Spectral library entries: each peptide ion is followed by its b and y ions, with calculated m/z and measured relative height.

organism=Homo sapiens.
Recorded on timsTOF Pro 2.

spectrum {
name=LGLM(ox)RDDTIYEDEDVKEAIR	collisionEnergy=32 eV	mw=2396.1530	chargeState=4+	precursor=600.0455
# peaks
351.684 ... 670 <b6++>
358.227 ... 118 <y6++>
359.240 ... 582 <y3>
409.197 ... 458 <b7++>
480.261 ... 540 <y8++>
488.283 ... 999 <y4>
516.263 ... 405 <b9++>
537.775 ... 523 <y9++>
602.296 ... 623 <y10++>
616.378 ... 476 <y5>
683.828 ... 300 <y11++>
715.446 ... 294 <y6>
740.370 ... 405 <y12++>
790.894 ... 482 <y13++>
817.387 ... 488 <b7>
830.473 ... 276 <y7>
905.921 ... 494 <y15++>
918.435 ... 488 <b8>
959.516 ... 153 <y8>
1031.519 ... 341 <b9>
1074.543 ... 335 <y9>
1194.582 ... 288 <b10>
1203.585 ... 306 <y10>
1366.649 ... 270 <y11>
}

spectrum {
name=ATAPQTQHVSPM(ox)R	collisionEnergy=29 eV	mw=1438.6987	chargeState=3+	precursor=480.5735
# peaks
253.623 ... 85 <y4++>
371.687 ... 763 <y6++>
419.207 ... 999 <y3>
486.240 ... 782 <y8++>
506.239 ... 980 <y4>
550.269 ... 999 <y9++>
598.796 ... 613 <y10++>
605.308 ... 575 <y5>
633.301 ... 424 <b12++>
634.314 ... 763 <y11++>
684.838 ... 952 <y12++>
742.366 ... 782 <y6>
870.425 ... 584 <y7>
971.473 ... 659 <y8>
1099.531 ... 424 <y9>
1196.584 ... 245 <y10>
}

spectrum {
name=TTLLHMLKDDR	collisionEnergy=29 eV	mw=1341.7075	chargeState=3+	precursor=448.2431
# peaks
203.103 ... 344 <b2>
290.146 ... 738 <y2>
405.173 ... 310 <y3>
457.729 ... 521 <y7++>
514.271 ... 433 <y8++>
533.268 ... 369 <y4>
570.813 ... 517 <y9++>
621.337 ... 487 <y10++>
646.352 ... 379 <y5>
777.392 ... 999 <y6>
810.454 ... 251 <b7>
914.451 ... 905 <y7>
1027.535 ... 98 <y8>
}

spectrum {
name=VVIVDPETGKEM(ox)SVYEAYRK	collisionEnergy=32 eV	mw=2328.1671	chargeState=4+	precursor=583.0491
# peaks
312.228 ... 207 <b3>
415.214 ... 410 <y6++>
466.277 ... 211 <y3>
537.314 ... 179 <y4>
646.303 ... 309 <y10++>
666.357 ... 215 <y5>
710.350 ... 325 <y11++>
738.861 ... 366 <y12++>
789.385 ... 999 <y13++>
829.420 ... 37 <y6>
902.433 ... 333 <y15++>
928.489 ... 138 <y7>
959.946 ... 321 <y16++>
1009.480 ... 305 <y17++>
1015.521 ... 187 <y8>
1162.556 ... 288 <y9>
1291.599 ... 284 <y10>
}

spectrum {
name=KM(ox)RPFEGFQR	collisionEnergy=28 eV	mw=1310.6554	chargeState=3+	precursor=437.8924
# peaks
303.178 ... 422 <y2>
440.719 ... 560 <y7++>
450.246 ... 463 <y3>
507.267 ... 585 <y4>
518.770 ... 690 <y8++>
529.292 ... 999 <b4>
569.279 ... 747 <b9++>
592.287 ... 503 <y9++>
636.310 ... 227 <y5>
783.378 ... 658 <y6>
880.431 ... 268 <y7>
1009.492 ... 292 <b8>
}

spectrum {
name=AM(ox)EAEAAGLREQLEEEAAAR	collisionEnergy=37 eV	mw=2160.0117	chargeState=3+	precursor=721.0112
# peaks
348.122 ... 603 <b3>
388.230 ... 999 <y4>
517.273 ... 250 <y5>
548.202 ... 416 <b5>
637.296 ... 395 <b12++>
646.315 ... 305 <y6>
651.326 ... 472 <y11++>
690.276 ... 486 <b7>
707.868 ... 645 <y12++>
736.379 ... 541 <y13++>
771.897 ... 645 <y14++>
775.358 ... 160 <y7>
807.416 ... 950 <y15++>
871.937 ... 673 <y16++>
907.456 ... 146 <y17++>
971.977 ... 715 <y18++>
1145.526 ... 326 <b11>
}

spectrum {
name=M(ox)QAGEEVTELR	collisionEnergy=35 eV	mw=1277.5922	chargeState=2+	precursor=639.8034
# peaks
347.138 ... 598 <b3>
417.246 ... 639 <y3>
518.293 ... 422 <y4>
617.362 ... 412 <y5>
746.404 ... 546 <y6>
761.313 ... 566 <b7>
875.447 ... 999 <y7>
932.468 ... 618 <y8>
1003.505 ... 937 <y9>
1131.564 ... 803 <y10>
}

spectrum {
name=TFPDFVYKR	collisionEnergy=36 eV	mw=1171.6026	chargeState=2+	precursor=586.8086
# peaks
249.123 ... 274 <b2>
466.277 ... 333 <y3>
565.346 ... 440 <y4>
712.414 ... 500 <y5>
827.441 ... 999 <y6>
924.494 ... 644 <y7>
}

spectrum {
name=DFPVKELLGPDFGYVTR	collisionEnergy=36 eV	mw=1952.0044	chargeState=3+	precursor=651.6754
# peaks
263.103 ... 707 <b2>
375.235 ... 520 <y3>
477.738 ... 723 <y8++>
506.248 ... 828 <y9++>
538.298 ... 536 <y4>
548.805 ... 447 <b10++>
595.320 ... 999 <y5>
716.361 ... 439 <b6>
742.388 ... 625 <y6>
747.901 ... 837 <y13++>
829.445 ... 382 <b7>
845.962 ... 617 <y15++>
857.415 ... 747 <y7>
954.468 ... 552 <y8>
999.551 ... 601 <b9>
1011.489 ... 609 <y9>
1124.573 ... 487 <y10>
1237.658 ... 162 <y11>
1366.700 ... 495 <y12>
}

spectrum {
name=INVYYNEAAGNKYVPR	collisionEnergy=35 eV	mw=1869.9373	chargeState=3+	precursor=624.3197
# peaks
228.134 ... 92 <b2>
272.172 ... 201 <y2>
327.203 ... 120 <b3>
371.240 ... 130 <y3>
417.235 ... 107 <y7++>
452.754 ... 156 <y8++>
488.272 ... 252 <y9++>
490.266 ... 142 <b4>
534.303 ... 207 <y4>
552.793 ... 245 <y10++>
609.815 ... 367 <y11++>
662.398 ... 349 <y5>
691.347 ... 591 <y12++>
767.372 ... 110 <b6>
772.878 ... 999 <y13++>
776.441 ... 175 <y6>
822.412 ... 495 <y14++>
833.463 ... 625 <y7>
879.434 ... 209 <y15++>
896.415 ... 110 <b7>
904.500 ... 596 <y8>
967.452 ... 160 <b8>
975.537 ... 474 <y9>
1095.510 ... 51 <b10>
1104.580 ... 118 <y10>
1218.623 ... 146 <y11>
1381.686 ... 94 <y12>
1544.749 ... 63 <y13>
}

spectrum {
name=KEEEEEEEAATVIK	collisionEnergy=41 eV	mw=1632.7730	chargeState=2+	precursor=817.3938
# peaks
260.197 ... 807 <y2>
387.187 ... 717 <b3>
460.313 ... 898 <y4>
516.230 ... 646 <b4>
531.350 ... 726 <y5>
645.273 ... 999 <b5>
731.430 ... 545 <y7>
774.315 ... 908 <b6>
860.472 ... 474 <y8>
903.358 ... 101 <b7>
989.515 ... 353 <y9>
1032.400 ... 555 <b8>
1174.475 ... 192 <b10>
1247.600 ... 787 <y11>
1275.522 ... 121 <b11>
1374.591 ... 394 <b12>
1376.643 ... 282 <y12>
1487.675 ... 91 <b13>
1505.685 ... 202 <y13>
}